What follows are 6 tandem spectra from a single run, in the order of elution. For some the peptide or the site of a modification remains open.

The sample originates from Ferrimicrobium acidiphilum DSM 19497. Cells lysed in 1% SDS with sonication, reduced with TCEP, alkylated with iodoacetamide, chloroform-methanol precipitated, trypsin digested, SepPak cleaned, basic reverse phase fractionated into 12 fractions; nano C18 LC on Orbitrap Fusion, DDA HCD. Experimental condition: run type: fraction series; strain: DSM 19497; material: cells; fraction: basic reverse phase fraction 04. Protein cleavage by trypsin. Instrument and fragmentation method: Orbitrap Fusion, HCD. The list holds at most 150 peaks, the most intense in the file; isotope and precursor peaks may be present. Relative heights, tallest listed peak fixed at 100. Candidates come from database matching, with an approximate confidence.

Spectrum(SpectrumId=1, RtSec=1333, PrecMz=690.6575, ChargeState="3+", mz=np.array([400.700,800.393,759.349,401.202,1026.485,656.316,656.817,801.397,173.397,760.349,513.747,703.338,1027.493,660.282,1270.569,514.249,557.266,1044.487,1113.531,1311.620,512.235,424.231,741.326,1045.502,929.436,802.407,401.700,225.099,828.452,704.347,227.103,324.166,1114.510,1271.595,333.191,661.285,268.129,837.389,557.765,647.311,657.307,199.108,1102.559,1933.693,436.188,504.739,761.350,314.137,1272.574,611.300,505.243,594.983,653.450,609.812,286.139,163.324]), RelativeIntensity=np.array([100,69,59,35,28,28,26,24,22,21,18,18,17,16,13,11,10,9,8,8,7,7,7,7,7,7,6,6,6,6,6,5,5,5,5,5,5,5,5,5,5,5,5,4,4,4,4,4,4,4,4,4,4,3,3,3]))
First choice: SHVGC(triox)KVPTSPEPPTGDTGR (confidence 75%); alternatively other (confidence 25%)
Peak annotations:
- y(8)++, 400.700
- y(8)+, 800.393
- b(7)+, 759.349
- y(8)++ 13C, 401.202
- y(10)+, 1026.485
- y(13)++, 656.316
- y(13)++ 13C, 656.817
- y(8)+ 13C, 801.397
- b(7)+ 13C, 760.349
- y(10)++, 513.747
- y(7)+, 703.338
- y(10)+ 13C, 1027.493
- b(6)+, 660.282
- b(12)+, 1270.569
- y(10)++ 13C, 514.249
- y(11)++, 557.266
- b(10)+, 1044.487
- y(11)+, 1113.531
- y(13)+, 1311.620
- int(PTSPE), 512.235
- y(9)+, 929.436
- y(8)+ 13C2, 802.407
- y(8)++ 13C2, 401.700
- b(2)+, 225.099
- y(7)+ 13C, 704.347
- int(PE), 227.103
- b(3)+, 324.166
- y(3)+, 333.191
- b(6)+ 13C, 661.285
- int(PTS-H2O), 268.129
- y(11)++ 13C, 557.765
- y(13)-H2O++, 647.311
- int(PT), 199.108
- int(VGC(triox)K), 436.188
- y(10)-H2O++, 504.739
- b(7)+ 13C2, 761.350
- int(SPE), 314.137
- y(10)-H2O++ 13C, 505.243
- int(PTS), 286.139

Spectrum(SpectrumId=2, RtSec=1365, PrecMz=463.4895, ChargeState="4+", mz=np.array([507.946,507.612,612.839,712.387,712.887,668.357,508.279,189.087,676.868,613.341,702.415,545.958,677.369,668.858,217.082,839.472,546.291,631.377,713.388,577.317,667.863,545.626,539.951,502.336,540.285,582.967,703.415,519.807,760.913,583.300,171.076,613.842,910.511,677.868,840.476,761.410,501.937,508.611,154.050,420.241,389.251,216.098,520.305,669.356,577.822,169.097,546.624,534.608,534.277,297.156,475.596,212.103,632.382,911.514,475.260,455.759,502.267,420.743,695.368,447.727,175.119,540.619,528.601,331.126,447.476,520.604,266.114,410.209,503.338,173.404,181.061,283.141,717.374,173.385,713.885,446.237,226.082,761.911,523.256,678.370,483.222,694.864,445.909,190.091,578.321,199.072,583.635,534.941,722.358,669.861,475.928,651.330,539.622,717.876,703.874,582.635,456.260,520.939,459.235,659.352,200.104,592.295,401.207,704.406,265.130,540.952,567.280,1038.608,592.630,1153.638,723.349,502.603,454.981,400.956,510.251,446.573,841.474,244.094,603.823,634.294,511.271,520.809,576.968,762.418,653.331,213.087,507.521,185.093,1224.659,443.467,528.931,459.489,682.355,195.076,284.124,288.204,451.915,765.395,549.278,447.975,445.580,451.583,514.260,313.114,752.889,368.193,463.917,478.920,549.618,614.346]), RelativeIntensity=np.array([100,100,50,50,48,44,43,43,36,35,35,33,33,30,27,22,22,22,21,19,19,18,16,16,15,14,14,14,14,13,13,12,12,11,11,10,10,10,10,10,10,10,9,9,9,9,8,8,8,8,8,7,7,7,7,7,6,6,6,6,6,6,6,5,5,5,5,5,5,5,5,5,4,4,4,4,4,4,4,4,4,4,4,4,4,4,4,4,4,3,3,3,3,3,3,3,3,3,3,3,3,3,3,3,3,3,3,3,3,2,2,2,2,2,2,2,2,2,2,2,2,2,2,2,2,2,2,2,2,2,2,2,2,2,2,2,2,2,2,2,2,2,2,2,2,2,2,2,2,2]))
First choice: SQ(deam)NPAQADKAHAEITLR (confidence 75%); alternatively SQN(deam)PAQADKAHAEITLR (confidence 25%)
These differ only in where the modification sits.
Protein's organism: Ferrimicrobium acidiphilum
Peak annotations for the leading candidate:
- y(14)+++ 13C, 507.946
- y(14)+++, 507.612
- y(11)++, 612.839
- y(13)++, 712.387
- y(13)++ 13C, 712.887
- y(12)-NH3++, 668.357
- y(14)+++ 13C2, 508.279
- a(2)+, 189.087
- y(12)++, 676.868
- y(11)++ 13C, 613.341
- y(6)+, 702.415
- y(15)+++ 13C, 545.958
- y(12)++ 13C, 677.369
- y(12)-NH3++ 13C, 668.858
- b(2)+, 217.082
- y(7)+, 839.472
- y(15)+++ 13C2, 546.291
- y(5)+, 631.377
- y(13)++ 13C2, 713.388
- y(10)++, 577.317
- y(12)-H2O++, 667.863
- y(15)+++, 545.626
- y(4)+, 502.336
- y(6)+ 13C, 703.415
- y(9)++, 519.807
- y(14)++, 760.913
- y(11)++ 13C2, 613.842
- y(8)+, 910.511
- y(12)++ 13C2, 677.868
- y(7)+ 13C, 840.476
- y(14)++ 13C, 761.410
- y(14)+++ 13C3, 508.611
- y(7)++, 420.241
- y(3)+, 389.251
- int(Q(deam)N-CO), 216.098
- y(9)++ 13C, 520.305
- y(12)-NH3++ 13C2, 669.356
- y(10)++ 13C, 577.822
- int(PA), 169.097
- y(15)+++ 13C3, 546.624
- int(PAQ), 297.156
- y(13)+++ 13C, 475.596
- int(NP), 212.103
- y(5)+ 13C, 632.382
- y(8)+ 13C, 911.514
- y(13)+++, 475.260
- y(8)++, 455.759
- y(7)++ 13C, 420.743
- y(1)+, 175.119
- b(3)+, 331.126
- y(4)+ 13C, 503.338
- int(NPA), 283.141
- y(13)++ 13C3, 713.885
- y(14)++ 13C2, 761.911
- y(12)++ 13C3, 678.370
- int(PAQAD), 483.222
- a(2)+ 13C, 190.091
- y(10)++ 13C2, 578.321
- b(2)-H2O+, 199.072
- y(12)-NH3++ 13C3, 669.861
- y(13)+++ 13C2, 475.928
- y(13)-NH3++, 703.874
- y(8)++ 13C, 456.260
- precursor-NH3++++, 459.235
- int(AQ), 200.104
- y(9)+, 1038.608
- y(10)+, 1153.638
- y(7)+ 13C2, 841.474
- int(Q(deam)N), 244.094
- y(9)++ 13C2, 520.809
- y(14)++ 13C3, 762.418
- precursor-NH3++++ 13C, 459.489
- y(2)+, 288.204
- y(12)+++ 13C, 451.915
- y(12)+++, 451.583
- b(3)-H2O+, 313.114
- int(PAQA), 368.193
- y(11)++ 13C3, 614.346

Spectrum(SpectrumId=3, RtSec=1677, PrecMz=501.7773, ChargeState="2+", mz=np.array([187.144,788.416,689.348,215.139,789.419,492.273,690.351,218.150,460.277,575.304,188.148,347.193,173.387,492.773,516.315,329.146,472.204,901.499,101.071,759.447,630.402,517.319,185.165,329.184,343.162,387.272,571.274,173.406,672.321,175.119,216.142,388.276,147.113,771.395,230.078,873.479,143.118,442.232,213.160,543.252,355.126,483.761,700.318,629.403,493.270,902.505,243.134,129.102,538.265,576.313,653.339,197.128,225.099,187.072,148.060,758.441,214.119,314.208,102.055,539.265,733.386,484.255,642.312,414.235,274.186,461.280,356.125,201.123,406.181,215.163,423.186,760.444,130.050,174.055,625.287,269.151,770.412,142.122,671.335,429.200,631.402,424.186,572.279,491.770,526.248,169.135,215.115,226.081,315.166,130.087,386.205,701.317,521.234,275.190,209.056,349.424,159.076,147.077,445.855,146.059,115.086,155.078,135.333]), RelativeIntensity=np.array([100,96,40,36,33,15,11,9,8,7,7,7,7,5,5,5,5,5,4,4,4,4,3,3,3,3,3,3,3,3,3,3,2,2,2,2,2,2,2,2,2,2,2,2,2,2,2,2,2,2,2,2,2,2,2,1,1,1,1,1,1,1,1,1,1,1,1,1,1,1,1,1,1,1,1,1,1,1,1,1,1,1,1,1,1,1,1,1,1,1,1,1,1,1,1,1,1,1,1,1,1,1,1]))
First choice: TLVNDLQ(deam)AK (confidence 99%)
Elemental formula: C43H75N11O16
Backbone bonds with an ion: 8 of 8
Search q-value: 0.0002
Protein's organism: Ferrimicrobium acidiphilum
Peak annotations:
- a(2)+, 187.144
- y(7)+, 788.416
- y(6)+, 689.348
- b(2)+, 215.139
- y(7)+ 13C, 789.419
- y(6)+ 13C, 690.351
- y(2)+, 218.150
- y(4)+, 460.277
- y(5)+, 575.304
- a(2)+ 13C, 188.148
- y(3)+, 347.193
- int(VND), 329.146
- int(NDLQ(deam)), 472.204
- y(8)+, 901.499
- int(LV-CO), 185.165
- y(3)-H2O+, 329.184
- int(NDL), 343.162
- y(6)-NH3+, 672.321
- b(2)+ 13C, 216.142
- y(1)+, 147.113
- y(7)-NH3+, 771.395
- int(ND), 230.078
- int(LVND), 442.232
- int(LV), 213.160
- y(8)+ 13C, 902.505
- int(LQ(deam)), 243.134
- y(1)-H2O+, 129.102
- y(5)+ 13C, 576.313
- b(2)-H2O+, 197.128
- int(VN), 214.119
- b(3)+, 314.208
- y(4)+ 13C, 461.280
- y(2)-NH3+, 201.123
- y(7)-H2O+, 770.412
- y(6)-H2O+, 671.335
- int(DLQ(deam)A), 429.200
- b(5)-NH3+, 526.248
- y(1)-NH3+, 130.087

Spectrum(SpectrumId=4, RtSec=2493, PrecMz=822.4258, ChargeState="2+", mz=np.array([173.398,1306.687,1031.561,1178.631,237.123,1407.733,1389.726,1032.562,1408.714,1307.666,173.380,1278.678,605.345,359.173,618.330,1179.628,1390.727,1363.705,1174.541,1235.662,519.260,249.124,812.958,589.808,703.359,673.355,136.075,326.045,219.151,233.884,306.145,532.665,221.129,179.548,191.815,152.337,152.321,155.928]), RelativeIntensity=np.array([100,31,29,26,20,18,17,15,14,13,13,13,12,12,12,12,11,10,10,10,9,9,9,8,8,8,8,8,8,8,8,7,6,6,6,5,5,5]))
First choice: VFTTRPDTIFGATFA (confidence 90%)
Elemental formula: C77H114N18O22
Backbone bonds with an ion: 6 of 14
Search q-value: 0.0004
Protein's organism: Ferrimicrobium acidiphilum
Peptide ends: one end was not made by the enzyme
Peak annotations:
- b(12)+, 1306.687
- b(9)+, 1031.561
- b(10)+, 1178.631
- y(2)+, 237.123
- b(13)+, 1407.733
- b(13)-H2O+, 1389.726
- b(9)+ 13C, 1032.562
- b(5)+, 605.345
- b(11)++, 618.330
- b(10)+ 13C, 1179.628
- b(13)-H2O+ 13C, 1390.727
- b(11)+, 1235.662
- a(2)+, 219.151

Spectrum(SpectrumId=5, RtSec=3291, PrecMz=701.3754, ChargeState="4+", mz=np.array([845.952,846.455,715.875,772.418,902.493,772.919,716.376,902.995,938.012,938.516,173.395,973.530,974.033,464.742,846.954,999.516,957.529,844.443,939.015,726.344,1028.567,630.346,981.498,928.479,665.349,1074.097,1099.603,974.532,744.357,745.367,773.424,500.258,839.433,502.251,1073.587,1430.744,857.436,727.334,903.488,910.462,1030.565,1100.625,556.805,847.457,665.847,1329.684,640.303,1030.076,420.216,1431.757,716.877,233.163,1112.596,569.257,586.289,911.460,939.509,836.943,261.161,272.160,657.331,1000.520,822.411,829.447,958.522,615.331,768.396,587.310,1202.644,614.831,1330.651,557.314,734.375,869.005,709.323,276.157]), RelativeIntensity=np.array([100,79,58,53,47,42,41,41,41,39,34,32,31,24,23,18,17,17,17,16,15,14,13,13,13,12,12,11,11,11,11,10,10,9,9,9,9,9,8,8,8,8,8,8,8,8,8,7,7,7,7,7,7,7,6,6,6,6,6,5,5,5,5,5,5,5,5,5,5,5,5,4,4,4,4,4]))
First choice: SALQ(deam)NAASIAALFLTTEAAIVDKPEEK (confidence 60%); alternatively SALQN(deam)AASIAALFLTTEAAIVDKPEEK (confidence 35%)
These differ only in where the modification sits.
Protein's organism: Ferrimicrobium acidiphilum
Peak annotations for the leading candidate:
- y(15)++, 845.952
- y(15)++ 13C, 846.455
- y(13)++, 715.875
- y(14)++, 772.418
- y(16)++, 902.493
- y(14)++ 13C, 772.919
- y(13)++ 13C, 716.376
- y(16)++ 13C, 902.995
- y(17)++, 938.012
- y(17)++ 13C, 938.516
- y(18)++, 973.530
- y(18)++ 13C, 974.033
- y(15)++ 13C2, 846.954
- b(11)+, 999.516
- y(8)+, 957.529
- y(7)+, 844.443
- y(17)++ 13C2, 939.015
- b(8)-H2O+, 726.344
- y(9)+, 1028.567
- y(5)+, 630.346
- b(11)-H2O+, 981.498
- b(10)+, 928.479
- y(12)++, 665.349
- y(20)++ 13C, 1074.097
- y(10)+, 1099.603
- y(18)++ 13C2, 974.532
- b(8)+, 744.357
- y(14)++ 13C2, 773.424
- b(9)-H2O+, 839.433
- y(4)+, 502.251
- y(20)++, 1073.587
- y(13)+, 1430.744
- b(9)+, 857.436
- b(8)-NH3+, 727.334
- b(10)-H2O+, 910.462
- y(15)++ 13C3, 847.457
- y(12)++ 13C, 665.847
- y(12)+, 1329.684
- b(7)-NH3+, 640.303
- y(19)++, 1030.076
- y(13)+ 13C, 1431.757
- y(13)++ 13C2, 716.877
- b(12)+, 1112.596
- b(6)-NH3+, 569.257
- b(6)+, 586.289
- b(10)-H2O+ 13C, 911.460
- y(17)++ 13C3, 939.509
- y(15)-H2O++, 836.943
- int(LF), 261.161
- b(3)+, 272.160
- b(7)+, 657.331
- b(11)+ 13C, 1000.520
- a(9)+, 829.447
- y(11)++ 13C, 615.331
- y(11)++, 614.831
- y(2)+, 276.157

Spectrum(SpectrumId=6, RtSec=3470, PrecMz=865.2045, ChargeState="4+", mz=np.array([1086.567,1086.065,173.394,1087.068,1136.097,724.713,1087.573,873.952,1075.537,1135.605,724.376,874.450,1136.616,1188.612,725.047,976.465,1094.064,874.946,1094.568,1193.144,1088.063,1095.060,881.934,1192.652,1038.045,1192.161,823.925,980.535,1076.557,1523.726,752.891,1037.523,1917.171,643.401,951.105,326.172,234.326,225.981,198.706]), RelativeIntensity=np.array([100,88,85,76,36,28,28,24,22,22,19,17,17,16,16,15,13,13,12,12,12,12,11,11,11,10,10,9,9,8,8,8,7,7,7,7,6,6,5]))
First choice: LSIADEVTM(ox)VIVPDLVTAATRPDGTIDLAMWK (confidence 60%); alternatively other (confidence 40%)
Peak annotations:
- y(20)++ 13C, 1086.567
- y(20)++, 1086.065
- y(20)++ 13C2, 1087.068
- y(21)++ 13C, 1136.097
- y(20)+++ 13C, 724.713
- y(20)++ 13C3, 1087.573
- y(16)++, 873.952
- b(10)+, 1075.537
- y(21)++, 1135.605
- y(20)+++, 724.376
- y(16)++ 13C, 874.450
- b(11)+, 1188.612
- y(20)+++ 13C2, 725.047
- b(9)+, 976.465
- y(16)++ 13C2, 874.946
- y(22)++ 13C2, 1193.144
- y(22)++ 13C, 1192.652
- y(22)++, 1192.161
- y(19)++, 1037.523
- int(PDL), 326.172